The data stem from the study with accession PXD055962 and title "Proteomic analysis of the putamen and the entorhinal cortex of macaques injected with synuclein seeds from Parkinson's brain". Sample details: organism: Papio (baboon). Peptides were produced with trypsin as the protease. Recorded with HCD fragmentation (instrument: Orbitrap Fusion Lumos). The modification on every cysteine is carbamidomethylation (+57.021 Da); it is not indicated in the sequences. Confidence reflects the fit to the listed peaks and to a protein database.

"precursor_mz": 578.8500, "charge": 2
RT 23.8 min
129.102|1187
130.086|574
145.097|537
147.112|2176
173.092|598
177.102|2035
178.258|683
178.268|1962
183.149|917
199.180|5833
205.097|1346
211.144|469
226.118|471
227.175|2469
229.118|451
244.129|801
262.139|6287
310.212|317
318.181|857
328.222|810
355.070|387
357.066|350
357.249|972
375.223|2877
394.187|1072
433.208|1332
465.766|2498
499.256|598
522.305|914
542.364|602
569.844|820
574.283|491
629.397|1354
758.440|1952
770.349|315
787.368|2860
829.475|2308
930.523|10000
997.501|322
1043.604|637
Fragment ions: 129.102 [y1-H2O]; 130.086 [y1-NH3]; 145.097 [int TA-CO]; 147.112 [y1]; 173.092 [int TA]; 183.149 [int PL-CO]; 199.180 [a2]; 211.144 [int PL]; 227.175 [b2]; 310.212 [b3-H2O]; 328.222 [b3]; 357.249 [y3]; 465.766 [y9++]; 522.305 [y10++]; 542.364 [y5]; 569.844 [parent-H2O++]; 629.397 [y6]; 758.440 [y7]; 829.475 [y8]; 930.523 [y9]; 1043.604 [y10]
Call: IITAESGKPLK - 99%
Modifications: none
Precursor error: -0.8 ppm
Bonds covered: 8 of 10
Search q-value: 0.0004
From protein: Succinate-semialdehyde dehydrogenase (ALDH5A1, A0A096NLC1)
Location: 141-151